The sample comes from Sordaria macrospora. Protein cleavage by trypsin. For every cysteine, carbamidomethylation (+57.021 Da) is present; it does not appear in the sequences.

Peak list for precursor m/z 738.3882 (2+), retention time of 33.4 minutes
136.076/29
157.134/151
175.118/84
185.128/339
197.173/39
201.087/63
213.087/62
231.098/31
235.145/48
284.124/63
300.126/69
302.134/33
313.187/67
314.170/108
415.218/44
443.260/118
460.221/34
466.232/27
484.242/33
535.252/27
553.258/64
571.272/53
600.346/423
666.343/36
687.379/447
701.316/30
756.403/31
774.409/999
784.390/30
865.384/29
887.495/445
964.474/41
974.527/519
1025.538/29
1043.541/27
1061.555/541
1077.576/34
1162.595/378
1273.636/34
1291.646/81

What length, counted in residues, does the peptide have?
15 residues.

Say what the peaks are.
157.134 a2
175.118 y1
185.128 b2
201.087 int(AE)
213.087 int(ET-18)
231.098 int(ET)
284.124 int(AET-18)
302.134 int(AET)
314.170 b3
415.218 b4
484.242 b5-18
571.272 b6-18
600.346 y6
687.379 y7
756.403 y8-18
774.409 y8
887.495 y9
974.527 y10
1043.541 y11-18
1061.555 y11
1162.595 y12
1273.636 y13-18
1291.646 y13

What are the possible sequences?
LAETSSLSSPASAVR [secure]